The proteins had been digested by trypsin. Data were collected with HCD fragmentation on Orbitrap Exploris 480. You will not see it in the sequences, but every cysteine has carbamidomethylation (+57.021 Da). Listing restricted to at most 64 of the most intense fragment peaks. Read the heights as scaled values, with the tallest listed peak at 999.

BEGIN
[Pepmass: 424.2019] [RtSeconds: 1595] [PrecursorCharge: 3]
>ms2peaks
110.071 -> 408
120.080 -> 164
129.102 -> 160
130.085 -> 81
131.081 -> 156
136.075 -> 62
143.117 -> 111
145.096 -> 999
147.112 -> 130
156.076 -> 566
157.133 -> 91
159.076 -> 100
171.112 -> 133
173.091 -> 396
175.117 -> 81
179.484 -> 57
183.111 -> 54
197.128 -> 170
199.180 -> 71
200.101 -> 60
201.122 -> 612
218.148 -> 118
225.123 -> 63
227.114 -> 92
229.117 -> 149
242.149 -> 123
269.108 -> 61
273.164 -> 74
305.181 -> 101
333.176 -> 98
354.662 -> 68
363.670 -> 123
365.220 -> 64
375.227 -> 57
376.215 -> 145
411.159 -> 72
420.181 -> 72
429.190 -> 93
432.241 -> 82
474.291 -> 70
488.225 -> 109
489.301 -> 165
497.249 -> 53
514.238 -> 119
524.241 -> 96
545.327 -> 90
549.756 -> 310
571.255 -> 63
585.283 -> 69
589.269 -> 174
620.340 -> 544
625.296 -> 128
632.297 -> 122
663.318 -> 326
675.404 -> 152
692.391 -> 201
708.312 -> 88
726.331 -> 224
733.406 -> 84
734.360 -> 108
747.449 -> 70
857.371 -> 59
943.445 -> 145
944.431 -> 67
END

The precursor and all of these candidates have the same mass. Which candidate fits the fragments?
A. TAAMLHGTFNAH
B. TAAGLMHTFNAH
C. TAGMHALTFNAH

B
b and y ions that find a matching peak: 8 for A, 12 for B and 7 for C.

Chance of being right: 0.99
Explained peaks:
110.07 → immonium H
120.08 → immonium F
143.12 → int(GL-CO)
145.10 → a2
156.08 → y1
171.11 → int(GL)
173.09 → b2
200.10 → int(AAG)
227.11 → y2
242.15 → int(AGL)
269.11 → int(MH)
354.66 → y6-H2O++
363.67 → y6++
420.18 → y7-H2O++
429.19 → y7++
488.23 → y4
514.24 → y9++
549.76 → y10++
571.26 → y5-H2O
585.28 → y11++
589.27 → y5
708.31 → y6-H2O
726.33 → y6
857.37 → y7